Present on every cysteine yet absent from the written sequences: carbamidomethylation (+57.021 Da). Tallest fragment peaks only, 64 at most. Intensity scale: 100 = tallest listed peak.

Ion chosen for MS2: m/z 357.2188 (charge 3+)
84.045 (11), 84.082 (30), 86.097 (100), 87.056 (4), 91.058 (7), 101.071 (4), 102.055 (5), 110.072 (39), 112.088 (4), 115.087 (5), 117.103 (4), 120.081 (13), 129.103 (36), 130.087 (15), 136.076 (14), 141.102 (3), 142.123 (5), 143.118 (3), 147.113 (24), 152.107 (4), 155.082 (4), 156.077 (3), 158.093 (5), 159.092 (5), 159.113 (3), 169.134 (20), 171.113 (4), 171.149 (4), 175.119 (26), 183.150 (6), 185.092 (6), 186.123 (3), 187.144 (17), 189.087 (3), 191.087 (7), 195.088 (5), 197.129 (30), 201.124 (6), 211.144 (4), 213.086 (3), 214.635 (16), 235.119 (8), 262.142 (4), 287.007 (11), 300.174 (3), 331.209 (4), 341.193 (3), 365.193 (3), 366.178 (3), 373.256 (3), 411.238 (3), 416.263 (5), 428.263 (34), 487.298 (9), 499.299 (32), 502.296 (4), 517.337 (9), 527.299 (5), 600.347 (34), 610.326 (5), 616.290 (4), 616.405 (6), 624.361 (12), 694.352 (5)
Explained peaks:
mz,ion
86.10,immonium L/I
600.35,y6
428.26,y4
499.30,y5
84.08,immonium K-17
175.12,y1
214.64,y4^2
84.05,immonium E-18
102.06,immonium E
158.09,y1-17
211.14,b2-17
112.09,immonium R-17
411.24,y4-17
Match: KVLETAVGPR [90%]
Chemical formula: C47H84N14O14 | Calculated mass: 1068.6291 Da | Share of listed intensity explained: 42% | Cleavages seen: 4 of 9 | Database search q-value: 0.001 | Taxon: Streptomyces rimosus | Cleavage: one end was not made by the enzyme

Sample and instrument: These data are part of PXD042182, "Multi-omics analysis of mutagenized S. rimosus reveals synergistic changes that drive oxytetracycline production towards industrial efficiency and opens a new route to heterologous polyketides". Sample species: Streptomyces rimosus subsp. rimosus. The protein sample was treated with trypsin for digestion. What were the spectra measured on? Q Exactive HF. Charge deconvolution was applied to those fragments whose charge was readable.